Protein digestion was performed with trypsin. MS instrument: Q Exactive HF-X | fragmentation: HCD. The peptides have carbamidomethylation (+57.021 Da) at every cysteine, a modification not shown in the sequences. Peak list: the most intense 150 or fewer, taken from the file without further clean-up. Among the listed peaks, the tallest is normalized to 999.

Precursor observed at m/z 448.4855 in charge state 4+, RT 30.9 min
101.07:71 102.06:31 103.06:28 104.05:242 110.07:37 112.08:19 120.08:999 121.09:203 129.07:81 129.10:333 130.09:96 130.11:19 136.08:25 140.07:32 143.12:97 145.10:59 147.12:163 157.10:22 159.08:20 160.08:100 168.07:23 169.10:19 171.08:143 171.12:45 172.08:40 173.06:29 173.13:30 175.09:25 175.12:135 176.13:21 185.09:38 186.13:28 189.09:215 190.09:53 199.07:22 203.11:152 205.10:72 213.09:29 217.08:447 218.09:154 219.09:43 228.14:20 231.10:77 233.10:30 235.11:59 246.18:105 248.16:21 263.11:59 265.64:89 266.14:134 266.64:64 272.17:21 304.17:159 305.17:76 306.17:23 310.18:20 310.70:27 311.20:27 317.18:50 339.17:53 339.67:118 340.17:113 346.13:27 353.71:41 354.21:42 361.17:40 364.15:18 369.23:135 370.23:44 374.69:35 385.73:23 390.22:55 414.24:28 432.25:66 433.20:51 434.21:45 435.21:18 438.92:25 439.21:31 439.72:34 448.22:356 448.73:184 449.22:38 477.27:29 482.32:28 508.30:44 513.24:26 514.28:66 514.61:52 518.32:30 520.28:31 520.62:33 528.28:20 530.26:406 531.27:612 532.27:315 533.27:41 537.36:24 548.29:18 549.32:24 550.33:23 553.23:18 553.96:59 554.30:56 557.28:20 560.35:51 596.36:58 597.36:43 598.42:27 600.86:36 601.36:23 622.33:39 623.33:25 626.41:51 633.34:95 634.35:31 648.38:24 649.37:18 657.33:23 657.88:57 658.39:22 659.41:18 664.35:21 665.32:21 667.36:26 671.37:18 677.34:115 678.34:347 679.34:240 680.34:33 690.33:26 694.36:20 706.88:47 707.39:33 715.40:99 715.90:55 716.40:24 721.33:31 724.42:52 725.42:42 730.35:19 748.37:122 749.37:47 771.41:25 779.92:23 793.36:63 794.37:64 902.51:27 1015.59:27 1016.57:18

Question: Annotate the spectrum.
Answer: 101.07: immonium Q; 102.06: immonium E; 104.05: immonium M; 129.10: y1-H2O; 130.09: y1-NH3; 130.11: y1-H2O 13C; 147.12: y1; 205.10: a2; 233.10: b2; 246.18: y2; 385.73: y7-NH3++; 414.24: y4-H2O; 432.25: y4; 438.92: y12+++; 477.27: y13+++; 508.30: y9++; 520.28: y14+++; 520.62: y14+++ 13C; 553.96: y15+++; 554.30: y15+++ 13C; 560.35: y5; 600.86: y11++; 601.36: y11++ 13C; 649.37: y12-NH3++; 657.88: y12++; 658.39: y12++ 13C; 706.88: y13-NH3++; 707.39: y13-NH3++ 13C; 715.40: y13++; 715.90: y13++ 13C; 716.40: y13++ 13C2; 771.41: y14-NH3++; 779.92: y14++; 902.51: y8; 1015.59: y9

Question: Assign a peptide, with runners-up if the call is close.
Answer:
- MTEDNGKLDQVKGEVK, very strong, 99%
Another precursor seems to contribute: AVQNLPPR (2+), giving 171.12: b2; 175.12: y1; 272.17: y2; 369.23: y3; 482.32: y4; 596.36: y5; 724.42: y6